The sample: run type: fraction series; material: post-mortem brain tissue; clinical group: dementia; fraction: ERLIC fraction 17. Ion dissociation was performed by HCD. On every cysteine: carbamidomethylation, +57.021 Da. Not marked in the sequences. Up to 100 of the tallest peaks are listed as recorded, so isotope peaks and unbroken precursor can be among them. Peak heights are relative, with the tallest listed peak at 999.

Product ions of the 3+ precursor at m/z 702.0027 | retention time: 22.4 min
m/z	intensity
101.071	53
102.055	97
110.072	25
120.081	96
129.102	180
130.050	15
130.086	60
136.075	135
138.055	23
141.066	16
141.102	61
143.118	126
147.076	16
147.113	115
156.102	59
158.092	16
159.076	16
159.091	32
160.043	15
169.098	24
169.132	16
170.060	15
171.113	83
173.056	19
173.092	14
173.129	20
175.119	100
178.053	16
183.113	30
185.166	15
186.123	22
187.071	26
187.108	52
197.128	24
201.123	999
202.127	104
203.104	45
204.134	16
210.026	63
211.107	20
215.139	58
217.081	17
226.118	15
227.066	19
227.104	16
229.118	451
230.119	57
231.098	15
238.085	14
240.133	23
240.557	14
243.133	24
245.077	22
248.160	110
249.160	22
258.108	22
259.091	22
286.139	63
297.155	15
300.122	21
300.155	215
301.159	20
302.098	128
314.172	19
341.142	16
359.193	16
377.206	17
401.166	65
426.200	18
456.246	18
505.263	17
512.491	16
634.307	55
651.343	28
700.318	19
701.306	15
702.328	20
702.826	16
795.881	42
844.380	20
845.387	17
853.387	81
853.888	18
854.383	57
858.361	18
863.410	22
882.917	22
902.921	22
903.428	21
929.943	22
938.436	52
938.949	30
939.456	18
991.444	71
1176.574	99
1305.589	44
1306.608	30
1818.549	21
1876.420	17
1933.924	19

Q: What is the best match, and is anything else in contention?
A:
1. DIAVN(deam)GEVEGKEEVEQETK | near certain

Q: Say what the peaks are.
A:
101.071 → imm. Q
102.055 → imm. E
129.102 → y1-H2O
130.086 → y1-NH3
143.118 → internal AV-CO
147.113 → y1
159.076 → internal GE-CO
171.113 → internal AV
173.056 → internal N(deam)G
186.123 → internal GK
187.071 → internal GE
201.123 → a2
202.127 → a2 M+1
203.104 → internal ET-CO
211.107 → b2-H2O
229.118 → b2
230.119 → b2 M+1
231.098 → internal ET
248.160 → y2
258.108 → internal EQ
259.091 → internal EE
286.139 → internal AVN(deam)
300.155 → b3
301.159 → b3 M+1
302.098 → internal N(deam)GE
359.193 → y3-H2O
377.206 → y3
401.166 → internal VN(deam)GE
505.263 → y4
634.307 → y5
700.318 → b7
795.881 → y14 2+
844.380 → y15-H2O 2+
853.387 → y15 2+
853.888 → y15 2+ M+1
902.921 → y16 2+
903.428 → y16 2+ M+1
929.943 → y17-NH3 2+
938.436 → y17 2+
991.444 → y8
1176.574 → y10

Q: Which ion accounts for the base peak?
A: m/z 201.123 corresponds to a2, i.e. the first 2 residues (DI), charge 1+, minus CO.